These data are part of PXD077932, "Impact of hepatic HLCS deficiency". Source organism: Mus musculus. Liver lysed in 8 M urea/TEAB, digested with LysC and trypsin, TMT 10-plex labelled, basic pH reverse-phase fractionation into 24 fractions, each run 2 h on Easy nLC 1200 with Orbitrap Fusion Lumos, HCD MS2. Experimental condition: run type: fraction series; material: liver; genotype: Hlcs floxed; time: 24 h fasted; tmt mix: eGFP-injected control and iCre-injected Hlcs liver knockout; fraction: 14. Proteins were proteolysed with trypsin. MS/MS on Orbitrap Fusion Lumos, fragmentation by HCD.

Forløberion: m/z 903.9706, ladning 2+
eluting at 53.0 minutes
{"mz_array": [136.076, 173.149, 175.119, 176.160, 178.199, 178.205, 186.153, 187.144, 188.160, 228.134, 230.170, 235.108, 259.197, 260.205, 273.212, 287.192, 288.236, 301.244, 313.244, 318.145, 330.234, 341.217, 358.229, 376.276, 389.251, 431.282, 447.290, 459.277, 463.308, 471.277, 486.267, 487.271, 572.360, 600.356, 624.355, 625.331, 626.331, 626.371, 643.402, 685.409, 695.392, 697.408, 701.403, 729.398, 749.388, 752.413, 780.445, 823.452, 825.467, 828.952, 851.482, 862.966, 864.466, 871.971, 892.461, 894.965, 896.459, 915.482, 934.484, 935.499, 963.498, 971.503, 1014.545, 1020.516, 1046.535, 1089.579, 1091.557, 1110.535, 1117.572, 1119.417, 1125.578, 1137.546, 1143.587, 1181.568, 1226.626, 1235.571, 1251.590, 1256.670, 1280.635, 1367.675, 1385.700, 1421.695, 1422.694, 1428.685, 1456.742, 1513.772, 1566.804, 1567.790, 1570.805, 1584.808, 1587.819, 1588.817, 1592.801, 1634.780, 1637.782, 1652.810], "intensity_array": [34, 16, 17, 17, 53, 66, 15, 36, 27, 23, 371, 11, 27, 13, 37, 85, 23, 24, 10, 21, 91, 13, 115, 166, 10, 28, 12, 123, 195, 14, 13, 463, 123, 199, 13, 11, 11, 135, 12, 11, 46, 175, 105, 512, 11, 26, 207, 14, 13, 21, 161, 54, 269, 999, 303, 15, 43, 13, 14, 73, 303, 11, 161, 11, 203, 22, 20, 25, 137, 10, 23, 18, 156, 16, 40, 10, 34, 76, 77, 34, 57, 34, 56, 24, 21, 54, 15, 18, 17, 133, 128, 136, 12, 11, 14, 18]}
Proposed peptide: (+229.16)-GAEIEYAM(+15.99)AYSK(+229.16)
Chance of being right: 99%
Alternatives: none found
Mods: a TMT 6/10/11-plex tag on the N-terminus, oxidation on M8 and a TMT 6/10/11-plex tag on K12
Formula: C75[13C]8H129N15[15N]2O25S
Error: -0.5 ppm
Backbone bonds with an ion: 11 of 11
Protein's organism: Mus musculus
Observed mass: 1805.927 Da
Residues the ladder does not order: none
Annotated peaks: 871.971 is precursor-CH4SO++, 729.398 is b5, 487.271 is b3, 230.170 is intact tag, 892.461 is b6, 963.498 is b7, 864.466 is a6, 780.445 is y5-CH4SO, 1046.535 is b8-CH4SO, 600.356 is b4, 463.308 is y2, 697.408 is y4, 376.276 is y1, 851.482 is y6-CH4SO, 1014.545 is y7-CH4SO, 1143.587 is y8-CH4SO, 1117.572 is b9-CH4SO, 626.371 is y3, 572.360 is a4, 459.277 is a3, 358.229 is b2, 701.403 is a5, 330.234 is a2, 287.192 is b1, 1280.635 is b10-CH4SO, 1256.670 is y9-CH4SO, 935.499 is a7, 1367.675 is b11-CH4SO, 136.076 is immonium Y, 259.197 is a1, 1110.535 is b8, 1181.568 is b9, 894.965 is precursor-H2O++, 915.482 is y6